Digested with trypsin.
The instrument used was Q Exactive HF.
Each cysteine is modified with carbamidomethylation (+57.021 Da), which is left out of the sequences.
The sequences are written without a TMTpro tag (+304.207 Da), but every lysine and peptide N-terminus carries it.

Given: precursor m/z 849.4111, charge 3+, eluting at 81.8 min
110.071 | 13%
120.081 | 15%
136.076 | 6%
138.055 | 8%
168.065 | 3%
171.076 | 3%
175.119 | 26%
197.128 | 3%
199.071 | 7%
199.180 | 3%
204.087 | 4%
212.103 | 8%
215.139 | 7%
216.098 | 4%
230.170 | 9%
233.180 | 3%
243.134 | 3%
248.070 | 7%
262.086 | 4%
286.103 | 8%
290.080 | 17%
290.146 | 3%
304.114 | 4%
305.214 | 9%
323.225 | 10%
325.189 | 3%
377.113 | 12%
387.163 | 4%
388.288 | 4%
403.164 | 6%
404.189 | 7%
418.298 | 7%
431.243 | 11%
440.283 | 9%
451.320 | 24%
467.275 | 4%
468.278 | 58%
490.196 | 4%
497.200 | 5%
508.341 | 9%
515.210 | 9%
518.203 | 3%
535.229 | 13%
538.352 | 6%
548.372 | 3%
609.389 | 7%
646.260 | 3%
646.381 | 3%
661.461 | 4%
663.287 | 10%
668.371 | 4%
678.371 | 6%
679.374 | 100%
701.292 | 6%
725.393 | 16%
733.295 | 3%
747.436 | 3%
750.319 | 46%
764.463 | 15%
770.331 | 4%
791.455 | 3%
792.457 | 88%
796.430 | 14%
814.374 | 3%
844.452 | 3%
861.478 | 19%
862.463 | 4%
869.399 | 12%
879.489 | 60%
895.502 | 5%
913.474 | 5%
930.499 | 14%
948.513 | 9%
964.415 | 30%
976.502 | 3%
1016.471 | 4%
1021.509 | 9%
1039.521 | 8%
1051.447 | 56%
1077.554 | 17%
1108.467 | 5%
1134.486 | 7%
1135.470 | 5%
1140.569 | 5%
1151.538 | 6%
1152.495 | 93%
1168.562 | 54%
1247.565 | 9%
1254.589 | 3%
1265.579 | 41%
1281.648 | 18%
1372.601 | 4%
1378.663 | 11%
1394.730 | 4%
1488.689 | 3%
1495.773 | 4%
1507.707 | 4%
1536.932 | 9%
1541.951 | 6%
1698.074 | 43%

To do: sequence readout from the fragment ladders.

Precursor (3+) at m/z 849.4111: neutral mass 2545.211 Da.

Series: y; read from: C-terminus; start: water plus a proton (19.018):
y1 175.119: +156.101 = R
y2 290.146: +115.027 = D
y3 404.189: +114.043 = N
y4 535.229: +131.040 = M
y5 663.287: +128.058 = Q
y6 750.319: +87.032 = S
y8 964.415: +214.096 = maybe D + V; order not shown
y9 1051.447: +87.032 = S
y10 1152.495: +101.048 = T
y11 1265.579: +113.084 = L/I
y12 1378.663: +113.084 = L/I
y13 1507.707: +129.044 = E
Subtract the last y ion from the whole peptide (MH+): 1038.51 = residues not identified by this step

b ions, from the N-terminus, starting at a proton (1.007):
b1 468.278: +467.271 = Y with the terminal +304.21
b3 679.374: +211.096 = maybe N + P; order not shown
b4 792.457: +113.083 = L/I
b5 879.489: +87.032 = S
b6 1039.521: +160.032 = C(+57.02)
b7 1168.562: +129.041 = E
b8 1281.648: +113.086 = L/I
b9 1394.730: +113.082 = L/I
b10 1495.773: +101.043 = T

Together the steps give Y(211.096 Da)LSCELLTS(214.096 Da)SQMNDR, with each open stretch written as its mass. L stands for leucine or isoleucine, which have the same mass.

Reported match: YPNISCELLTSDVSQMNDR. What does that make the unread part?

Gap 211.096 -> PN (211.096)
Gap 214.096 -> DV (214.095)
Peptide mass: 2545.211 Da (calculated).

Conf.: high, 99%
Peak annotations:
- immonium Y, 136.076
- y1, 175.119
- internal LT-H2O, 197.128
- internal PN, 212.103
- internal LT, 215.139
- internal SQ, 216.098
- internal EL, 243.134
- internal SC, 248.070
- internal CE-CO, 262.086
- internal TSD-H2O, 286.103
- internal CE, 290.080
- y2, 290.146
- internal TSD, 304.114
- intact tag, 305.214
- internal PNI, 325.189
- internal SCE, 377.113
- y3-NH3, 387.163
- internal CEL, 403.164
- y3, 404.189
- a1, 440.283
- b1, 468.278
- internal ISCE, 490.196
- y4-NH3, 518.203
- y4, 535.229
- y5-NH3, 646.260
- y5, 663.287
- b3, 679.374
- internal PNISCE, 701.292
- y6-NH3, 733.295
- y6, 750.319
- a4, 764.463
- b4, 792.457
- b5-H2O, 861.478
- b5-NH3, 862.463
- b5, 879.489
- y8, 964.415
- b6-H2O, 1021.509
- b6, 1039.521
- y9, 1051.447
- y10-H2O, 1134.486
- y10-NH3, 1135.470
- a7, 1140.569
- b7-NH3, 1151.538
- y10, 1152.495
- b7, 1168.562
- y11-H2O, 1247.565
- y11, 1265.579
- b8, 1281.648
- y12, 1378.663
- b9, 1394.730
- b10, 1495.773
- y13, 1507.707